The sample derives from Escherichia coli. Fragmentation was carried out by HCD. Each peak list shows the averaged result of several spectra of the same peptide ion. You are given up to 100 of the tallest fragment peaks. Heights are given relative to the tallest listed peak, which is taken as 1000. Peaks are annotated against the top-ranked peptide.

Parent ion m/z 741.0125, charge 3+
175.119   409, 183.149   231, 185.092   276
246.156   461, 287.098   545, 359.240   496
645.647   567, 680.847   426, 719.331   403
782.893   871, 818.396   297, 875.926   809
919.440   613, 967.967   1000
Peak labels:
175.12 → y1
185.09 → internal PS
287.10 → b3
359.24 → y3
645.65 → y19(3+)
680.85 → y13(2+)
782.89 → y15(2+)
875.93 → y17(2+)
919.44 → y18(2+)
967.97 → y19(2+)
Best candidate: N[Deamidated]GNPSGEGFTSGVTNNGRDALR
P(correct): 85%
Other possibilities: NGN[Deamidated]PSGEGFTSGVTNNGRDALR (prob. 5%)
PTMs: deamidation on N1 | Chemical formula: C89H141N31O36 | Calculated monoisotopic mass: 2220.0156 Da | Intensity explained: 81% | Species: Escherichia coli